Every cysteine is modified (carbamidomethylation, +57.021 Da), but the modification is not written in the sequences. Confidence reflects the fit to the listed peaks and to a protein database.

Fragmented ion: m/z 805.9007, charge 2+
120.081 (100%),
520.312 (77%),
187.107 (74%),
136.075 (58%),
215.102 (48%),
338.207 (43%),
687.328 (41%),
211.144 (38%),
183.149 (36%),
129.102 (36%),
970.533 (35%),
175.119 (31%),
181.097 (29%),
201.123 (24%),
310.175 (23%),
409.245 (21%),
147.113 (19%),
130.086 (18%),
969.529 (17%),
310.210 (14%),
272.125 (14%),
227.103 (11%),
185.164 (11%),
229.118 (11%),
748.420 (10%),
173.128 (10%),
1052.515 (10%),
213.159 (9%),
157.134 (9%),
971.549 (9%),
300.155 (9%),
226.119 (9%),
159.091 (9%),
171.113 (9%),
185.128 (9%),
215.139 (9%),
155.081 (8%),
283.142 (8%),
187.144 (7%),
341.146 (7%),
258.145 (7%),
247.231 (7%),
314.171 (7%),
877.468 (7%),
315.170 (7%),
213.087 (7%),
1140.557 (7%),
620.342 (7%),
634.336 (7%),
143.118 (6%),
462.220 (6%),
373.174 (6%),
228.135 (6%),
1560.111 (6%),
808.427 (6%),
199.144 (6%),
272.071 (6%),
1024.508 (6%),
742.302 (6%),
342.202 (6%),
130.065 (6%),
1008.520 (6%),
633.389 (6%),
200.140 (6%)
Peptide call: DVGSLDFEDLPLYK
ID confidence: 0.99
Molecular formula: C74H111N15O25 | Protein's organism: Homo sapiens | Order taken from the database: D1-V2, S4-F7, P11-L12
Peak labels: 120.081 F immonium; 520.312 y4; 187.107 a2; 136.075 Y immonium; 215.102 b2; 211.144 LP internal; 183.149 LP-CO internal; 129.102 y1-H2O; 201.123 SL internal; 310.175 y2; 147.113 y1; 130.086 y1-NH3; 272.125 b3; 229.118 LD internal; 748.420 y6; 173.128 SL-CO internal; 341.146 b4-H2O; 258.145 GSL internal; 877.468 y7; 633.389 y5

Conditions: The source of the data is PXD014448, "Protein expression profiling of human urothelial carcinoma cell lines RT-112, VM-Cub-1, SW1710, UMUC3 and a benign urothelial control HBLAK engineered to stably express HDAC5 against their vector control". The biological material was derived from Homo sapiens. Experimental condition: strain: RT-112; material: cultured cells; genotype: HDAC5 overexpression (lentiviral); health: urothelial carcinoma; medium: DMEM GlutaMAX with 10% fetal calf serum. enzyme=trypsin. The instrument was Q Exactive, and the fragmentation method was HCD.